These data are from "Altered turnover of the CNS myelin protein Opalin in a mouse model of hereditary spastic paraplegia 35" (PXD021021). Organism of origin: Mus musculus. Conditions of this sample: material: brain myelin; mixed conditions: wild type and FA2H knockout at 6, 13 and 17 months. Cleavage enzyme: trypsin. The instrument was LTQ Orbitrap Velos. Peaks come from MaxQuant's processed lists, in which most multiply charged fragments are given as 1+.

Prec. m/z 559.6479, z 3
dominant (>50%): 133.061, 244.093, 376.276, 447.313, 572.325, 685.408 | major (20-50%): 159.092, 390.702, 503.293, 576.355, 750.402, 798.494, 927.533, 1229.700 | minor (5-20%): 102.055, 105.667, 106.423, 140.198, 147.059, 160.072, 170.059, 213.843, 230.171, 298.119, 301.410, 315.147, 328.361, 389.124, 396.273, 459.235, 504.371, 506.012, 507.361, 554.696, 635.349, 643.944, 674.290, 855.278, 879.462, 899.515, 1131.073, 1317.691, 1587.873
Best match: (tmt)-DNILIEC(pam)EAK(tmt) (confidence 99%)
Modifications: a TMT 6/10/11-plex tag on the N-terminus, propionamide on C7 and a TMT 6/10/11-plex tag on K10
Elemental formula: C67[13C]8H127N15[15N]2O23S
Monoisotopic mass: 1675.9221 Da
Precursor error: -0.1 ppm
Bond coverage: 7 of 9
Source protein: Neurofascin (Nfasc, Q810U3)
Organism: Mus musculus
Order not shown by the fragments: D1-I3
Fragment annotation:
immonium E: 102.055
intact tag: 230.171
y1: 376.276
y2: 447.313
b3: 572.325
y3: 576.355
b4: 685.408
y4: 750.402
b5: 798.494
b6: 927.533